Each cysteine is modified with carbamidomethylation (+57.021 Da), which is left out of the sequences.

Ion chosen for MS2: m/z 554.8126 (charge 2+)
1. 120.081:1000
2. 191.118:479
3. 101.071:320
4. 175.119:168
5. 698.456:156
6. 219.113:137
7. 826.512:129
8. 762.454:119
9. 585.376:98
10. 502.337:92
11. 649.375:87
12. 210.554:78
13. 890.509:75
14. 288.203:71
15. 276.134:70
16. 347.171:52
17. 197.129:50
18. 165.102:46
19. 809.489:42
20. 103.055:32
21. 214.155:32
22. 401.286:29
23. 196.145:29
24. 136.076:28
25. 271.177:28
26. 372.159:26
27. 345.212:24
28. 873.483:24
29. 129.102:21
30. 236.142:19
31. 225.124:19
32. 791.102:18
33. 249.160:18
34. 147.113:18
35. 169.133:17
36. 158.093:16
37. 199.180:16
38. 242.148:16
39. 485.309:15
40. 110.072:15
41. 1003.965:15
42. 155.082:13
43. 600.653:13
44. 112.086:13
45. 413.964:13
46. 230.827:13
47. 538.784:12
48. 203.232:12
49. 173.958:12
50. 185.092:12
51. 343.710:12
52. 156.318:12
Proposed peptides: {"AFQLM(ox)TLLR": "99%"}
Monoisotopic mass: 1107.6111 Da
Intensity explained: 83%
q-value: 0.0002
Source protein: DNA topoisomerase (topB, Q0K5G1)
Species: Cupriavidus necator
Peaks accounted for:
101.07 imm(Q)
112.09 imm(R-NH3)
120.08 imm(F)
158.09 y1-NH3+
175.12 y1+
191.12 a2+
214.16 internal QL-CO
219.11 b2+
242.15 internal QL
271.18 y2-NH3+
276.13 internal FQ
288.20 y2+
347.17 b3+
401.29 y3+
485.31 y4-NH3+
502.34 y4+
585.38 y5-CH4SO+
649.38 y5+
698.46 y6-CH4SO+
762.45 y6+
826.51 y7-CH4SO+
873.48 y7-NH3+
890.51 y7+

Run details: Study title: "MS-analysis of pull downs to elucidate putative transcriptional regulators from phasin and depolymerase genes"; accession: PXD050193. Sample source (organism): Cupriavidus necator H16. Sample details: strain: Re2058/pCB113 (derived from H16); material: promoter pull-down eluate from crude protein extract; medium: mineral salts medium with canola oil and urea; treatment: promoter DNA pull-down. Proteolysis was carried out with trypsin. Spectra from Q Exactive HF. These are deconvoluted peaks, so an ion of higher charge, the precursor included, can appear at its 1+ m/z.